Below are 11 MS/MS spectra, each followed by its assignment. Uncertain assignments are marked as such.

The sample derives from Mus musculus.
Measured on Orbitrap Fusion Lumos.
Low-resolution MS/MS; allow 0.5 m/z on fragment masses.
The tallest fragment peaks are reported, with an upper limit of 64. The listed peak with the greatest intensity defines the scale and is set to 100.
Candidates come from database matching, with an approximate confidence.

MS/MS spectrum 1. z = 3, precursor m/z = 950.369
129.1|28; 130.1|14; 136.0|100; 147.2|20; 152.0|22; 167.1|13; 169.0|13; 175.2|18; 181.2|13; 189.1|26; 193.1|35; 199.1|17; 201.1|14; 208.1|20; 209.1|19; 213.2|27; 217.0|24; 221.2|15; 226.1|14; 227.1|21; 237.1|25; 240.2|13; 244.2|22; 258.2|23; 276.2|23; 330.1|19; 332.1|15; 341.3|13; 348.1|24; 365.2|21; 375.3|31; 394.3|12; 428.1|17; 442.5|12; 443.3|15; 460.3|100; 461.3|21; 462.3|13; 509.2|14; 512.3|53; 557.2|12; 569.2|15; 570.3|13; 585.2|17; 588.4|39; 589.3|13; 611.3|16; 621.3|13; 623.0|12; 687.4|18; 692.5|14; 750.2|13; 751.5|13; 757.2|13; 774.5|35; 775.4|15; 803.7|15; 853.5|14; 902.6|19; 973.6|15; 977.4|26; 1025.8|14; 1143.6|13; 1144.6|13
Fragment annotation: no assignments
ID: none found

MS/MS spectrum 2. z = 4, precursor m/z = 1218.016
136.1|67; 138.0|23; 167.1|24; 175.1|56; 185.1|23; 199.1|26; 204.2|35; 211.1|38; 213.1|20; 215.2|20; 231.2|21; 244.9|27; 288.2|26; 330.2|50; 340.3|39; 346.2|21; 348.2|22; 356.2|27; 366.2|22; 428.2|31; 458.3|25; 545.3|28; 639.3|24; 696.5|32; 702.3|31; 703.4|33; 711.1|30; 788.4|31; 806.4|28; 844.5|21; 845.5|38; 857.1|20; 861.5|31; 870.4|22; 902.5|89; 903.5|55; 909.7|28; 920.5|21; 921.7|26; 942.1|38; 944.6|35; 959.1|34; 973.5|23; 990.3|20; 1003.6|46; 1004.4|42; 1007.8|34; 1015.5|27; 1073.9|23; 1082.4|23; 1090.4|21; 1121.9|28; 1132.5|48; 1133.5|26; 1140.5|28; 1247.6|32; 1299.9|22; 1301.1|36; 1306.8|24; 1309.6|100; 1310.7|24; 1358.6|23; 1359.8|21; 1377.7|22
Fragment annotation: no assignments
ID: none found

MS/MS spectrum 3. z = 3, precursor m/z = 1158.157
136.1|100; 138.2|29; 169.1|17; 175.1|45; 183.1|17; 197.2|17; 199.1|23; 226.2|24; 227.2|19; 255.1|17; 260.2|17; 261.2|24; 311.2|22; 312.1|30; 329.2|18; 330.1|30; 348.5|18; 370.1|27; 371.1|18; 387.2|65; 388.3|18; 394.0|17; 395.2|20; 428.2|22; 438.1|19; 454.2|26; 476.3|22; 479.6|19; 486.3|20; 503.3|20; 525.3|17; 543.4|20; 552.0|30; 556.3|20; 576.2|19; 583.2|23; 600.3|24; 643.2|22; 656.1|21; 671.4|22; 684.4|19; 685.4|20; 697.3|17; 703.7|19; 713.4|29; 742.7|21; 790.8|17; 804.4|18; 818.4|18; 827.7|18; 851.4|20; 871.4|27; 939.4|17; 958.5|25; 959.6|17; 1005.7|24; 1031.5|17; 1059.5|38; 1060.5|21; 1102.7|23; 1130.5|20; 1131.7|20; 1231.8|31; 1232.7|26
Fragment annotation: no assignments
ID: no reliable match

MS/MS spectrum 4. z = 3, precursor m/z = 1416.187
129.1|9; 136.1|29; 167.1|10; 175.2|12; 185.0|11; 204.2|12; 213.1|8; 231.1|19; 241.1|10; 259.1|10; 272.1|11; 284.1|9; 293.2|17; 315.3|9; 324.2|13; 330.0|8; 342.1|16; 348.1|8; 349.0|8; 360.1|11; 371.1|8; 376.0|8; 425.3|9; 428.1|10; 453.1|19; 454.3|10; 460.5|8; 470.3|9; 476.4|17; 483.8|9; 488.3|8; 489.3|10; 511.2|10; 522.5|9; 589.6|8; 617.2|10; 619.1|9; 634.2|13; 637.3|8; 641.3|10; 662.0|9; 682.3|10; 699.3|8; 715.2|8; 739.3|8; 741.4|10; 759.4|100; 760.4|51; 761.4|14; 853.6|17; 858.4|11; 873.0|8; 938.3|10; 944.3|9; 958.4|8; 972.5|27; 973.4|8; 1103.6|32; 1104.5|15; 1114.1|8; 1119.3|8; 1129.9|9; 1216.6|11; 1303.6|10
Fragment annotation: no assignments
ID: no peptide assigned

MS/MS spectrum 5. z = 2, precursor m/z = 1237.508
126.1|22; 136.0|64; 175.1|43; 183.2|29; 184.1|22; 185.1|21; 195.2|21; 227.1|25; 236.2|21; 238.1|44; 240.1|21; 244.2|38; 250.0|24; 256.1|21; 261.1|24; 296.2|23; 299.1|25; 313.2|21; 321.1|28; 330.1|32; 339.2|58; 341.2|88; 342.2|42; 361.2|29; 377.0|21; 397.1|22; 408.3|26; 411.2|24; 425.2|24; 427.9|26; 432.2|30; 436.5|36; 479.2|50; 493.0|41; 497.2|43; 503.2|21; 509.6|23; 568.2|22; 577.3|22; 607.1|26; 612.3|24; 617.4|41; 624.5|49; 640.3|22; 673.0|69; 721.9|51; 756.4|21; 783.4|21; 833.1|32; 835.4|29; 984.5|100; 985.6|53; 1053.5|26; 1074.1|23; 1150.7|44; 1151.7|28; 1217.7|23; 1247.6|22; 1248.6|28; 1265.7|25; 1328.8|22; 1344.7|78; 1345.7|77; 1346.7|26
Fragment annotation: no assignments
ID: no peptide assigned

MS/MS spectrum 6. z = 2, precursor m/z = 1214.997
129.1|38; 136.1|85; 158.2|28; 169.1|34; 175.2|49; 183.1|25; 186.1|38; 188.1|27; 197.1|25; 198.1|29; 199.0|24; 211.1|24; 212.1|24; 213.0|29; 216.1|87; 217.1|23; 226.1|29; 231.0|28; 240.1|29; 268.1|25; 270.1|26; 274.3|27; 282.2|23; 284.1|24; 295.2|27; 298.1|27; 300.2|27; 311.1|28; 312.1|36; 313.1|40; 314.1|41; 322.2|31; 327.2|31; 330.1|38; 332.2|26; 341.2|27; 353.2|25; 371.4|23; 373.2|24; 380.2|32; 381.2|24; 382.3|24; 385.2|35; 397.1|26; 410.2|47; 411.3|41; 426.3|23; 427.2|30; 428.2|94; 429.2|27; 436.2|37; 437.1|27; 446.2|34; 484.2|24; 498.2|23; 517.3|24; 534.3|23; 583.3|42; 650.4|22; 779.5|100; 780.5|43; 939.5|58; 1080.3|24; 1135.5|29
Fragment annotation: no assignments
ID: no peptide assigned

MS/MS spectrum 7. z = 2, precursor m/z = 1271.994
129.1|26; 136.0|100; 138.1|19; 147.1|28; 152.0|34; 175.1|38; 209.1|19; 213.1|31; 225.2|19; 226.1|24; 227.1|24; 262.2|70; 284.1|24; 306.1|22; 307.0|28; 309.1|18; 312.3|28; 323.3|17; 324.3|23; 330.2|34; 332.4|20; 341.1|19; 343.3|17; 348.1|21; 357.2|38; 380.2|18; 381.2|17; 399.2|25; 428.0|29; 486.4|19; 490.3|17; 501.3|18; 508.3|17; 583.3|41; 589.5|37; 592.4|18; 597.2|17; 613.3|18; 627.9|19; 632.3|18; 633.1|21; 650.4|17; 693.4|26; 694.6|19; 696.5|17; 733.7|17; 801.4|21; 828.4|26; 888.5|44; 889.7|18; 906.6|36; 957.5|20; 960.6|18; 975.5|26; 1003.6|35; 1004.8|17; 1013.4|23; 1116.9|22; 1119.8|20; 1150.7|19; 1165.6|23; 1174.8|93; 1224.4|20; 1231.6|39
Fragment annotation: [(175.1, "y1 +R"), (262.2, "y2 +S"), (490.3, "y4 +LD"), (589.5, "y5 +V"), (801.4, "y7 +PD"), (888.5, "y8 +S"), (1003.6, "y9 +D"), (1231.6, "y11 +LD"), (226.1, "b2 +KP"), (828.4, "b13++"), (209.1, "b2-NH3"), (324.3, "b3-NH3"), (136.0, "immonium Y"), (889.7, "y8 isotope")]
ID: KPDYS(+79.97)S(+79.97)SEEELDDSPDVLDSR
Conf.: long shot
Competing matches: KPDYS(+79.97)SS(+79.97)EEELDDSPDVLDSR - long shot; KPDYSS(+79.97)S(+79.97)EEELDDSPDVLDSR - long shot
Species: Mus musculus

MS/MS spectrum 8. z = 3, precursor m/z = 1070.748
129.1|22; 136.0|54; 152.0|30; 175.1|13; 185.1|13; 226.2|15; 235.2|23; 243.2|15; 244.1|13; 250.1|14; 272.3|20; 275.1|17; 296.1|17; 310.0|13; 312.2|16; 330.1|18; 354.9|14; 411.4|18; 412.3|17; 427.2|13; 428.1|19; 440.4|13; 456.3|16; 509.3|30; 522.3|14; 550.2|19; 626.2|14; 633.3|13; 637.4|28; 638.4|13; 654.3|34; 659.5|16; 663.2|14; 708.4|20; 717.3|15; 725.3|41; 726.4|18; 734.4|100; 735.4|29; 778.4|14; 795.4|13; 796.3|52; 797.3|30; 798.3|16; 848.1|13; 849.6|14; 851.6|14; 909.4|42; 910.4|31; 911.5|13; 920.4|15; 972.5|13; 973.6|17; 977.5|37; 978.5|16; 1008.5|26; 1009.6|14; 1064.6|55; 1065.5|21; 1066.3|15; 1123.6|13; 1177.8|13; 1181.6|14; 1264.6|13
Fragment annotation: no assignments
ID: no reliable match

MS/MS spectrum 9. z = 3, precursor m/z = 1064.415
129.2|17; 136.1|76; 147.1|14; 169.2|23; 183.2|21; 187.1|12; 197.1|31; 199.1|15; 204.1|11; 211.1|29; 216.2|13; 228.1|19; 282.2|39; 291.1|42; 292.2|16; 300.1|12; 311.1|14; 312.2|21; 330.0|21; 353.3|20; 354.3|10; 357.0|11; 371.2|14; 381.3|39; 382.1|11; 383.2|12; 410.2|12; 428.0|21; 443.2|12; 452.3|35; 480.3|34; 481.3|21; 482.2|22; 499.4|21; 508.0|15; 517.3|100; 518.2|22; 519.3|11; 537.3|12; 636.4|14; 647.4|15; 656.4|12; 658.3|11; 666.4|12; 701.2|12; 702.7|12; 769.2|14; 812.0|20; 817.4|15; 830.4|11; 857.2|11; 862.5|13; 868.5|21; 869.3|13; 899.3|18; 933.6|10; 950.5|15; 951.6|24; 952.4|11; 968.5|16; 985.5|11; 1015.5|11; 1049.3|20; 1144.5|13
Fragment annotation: no assignments
ID: no reliable match

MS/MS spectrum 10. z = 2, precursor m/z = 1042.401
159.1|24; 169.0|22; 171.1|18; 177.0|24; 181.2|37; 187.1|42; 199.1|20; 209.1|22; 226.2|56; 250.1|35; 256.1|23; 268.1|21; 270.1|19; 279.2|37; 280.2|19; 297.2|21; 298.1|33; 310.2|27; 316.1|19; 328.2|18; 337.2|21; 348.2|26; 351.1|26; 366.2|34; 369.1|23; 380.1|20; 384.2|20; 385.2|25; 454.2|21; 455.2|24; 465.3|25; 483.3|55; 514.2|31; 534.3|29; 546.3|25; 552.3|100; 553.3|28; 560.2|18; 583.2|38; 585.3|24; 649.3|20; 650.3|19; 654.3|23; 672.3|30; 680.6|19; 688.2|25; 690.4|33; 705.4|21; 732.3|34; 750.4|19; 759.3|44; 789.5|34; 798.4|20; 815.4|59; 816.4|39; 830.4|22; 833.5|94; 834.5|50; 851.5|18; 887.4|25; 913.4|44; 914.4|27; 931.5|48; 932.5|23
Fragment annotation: [(177.0, "y2 +AS"), (690.4, "y7"), (226.2, "b2 +KP"), (297.2, "b3 +A"), (384.2, "b4 +S"), (483.3, "b5 +V"), (159.1, "y2-H2O"), (759.3, "y8-H3PO4"), (209.1, "b2-NH3"), (279.2, "b3-H2O"), (366.2, "b4-H2O"), (465.3, "b5-H2O"), (552.3, "b6-H3PO4"), (750.4, "b8-H3PO4"), (830.4, "b8-H2O"), (931.5, "b9-H3PO4"), (455.2, "a5"), (553.3, "b6-H3PO4 isotope"), (932.5, "b9-H3PO4 isotope")]
ID: KPASVS(+79.97)PTT(+79.97)PTS(+79.97)PTEGEAS
Conf.: toss-up
Competing matches: KPASVS(+79.97)PTTPT(+79.97)S(+79.97)PTEGEAS - long shot; KPASVS(+79.97)PTT(+79.97)PT(+79.97)SPTEGEAS - long shot

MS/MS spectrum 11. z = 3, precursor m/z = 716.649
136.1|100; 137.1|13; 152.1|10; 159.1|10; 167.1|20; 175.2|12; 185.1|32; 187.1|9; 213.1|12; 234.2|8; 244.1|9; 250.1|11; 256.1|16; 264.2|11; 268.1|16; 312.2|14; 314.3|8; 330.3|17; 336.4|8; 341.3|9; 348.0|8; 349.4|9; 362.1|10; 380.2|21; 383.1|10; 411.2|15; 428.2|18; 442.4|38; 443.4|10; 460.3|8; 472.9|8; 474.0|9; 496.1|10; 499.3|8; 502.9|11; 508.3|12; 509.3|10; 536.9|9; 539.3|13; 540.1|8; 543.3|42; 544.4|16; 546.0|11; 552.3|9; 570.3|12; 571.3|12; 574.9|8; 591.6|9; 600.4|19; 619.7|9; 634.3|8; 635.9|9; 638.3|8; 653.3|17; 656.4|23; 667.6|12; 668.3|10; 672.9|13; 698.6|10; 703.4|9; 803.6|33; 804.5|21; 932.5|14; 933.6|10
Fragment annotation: [(175.2, "y1 +R"), (442.4, "y4 +PGL"), (543.3, "y5 +T"), (656.4, "y6 +L"), (803.6, "y7 +F"), (932.5, "y8 +E"), (552.3, "b5"), (653.3, "b6 +T"), (185.1, "b2-H3PO4"), (256.1, "b3-H3PO4"), (443.4, "y4 isotope"), (544.4, "y5 isotope"), (804.5, "y7 isotope")]
ID: DS(+79.97)APTTPTS(+79.97)PTEFLTPGLR
Conf.: toss-up
Competing matches: DSAPTT(+79.97)PTS(+79.97)PTEFLTPGLR - long shot; DS(+79.97)APTTPTSPT(+79.97)EFLTPGLR - long shot; DSAPT(+79.97)TPTS(+79.97)PTEFLTPGLR - long shot
Species: Mus musculus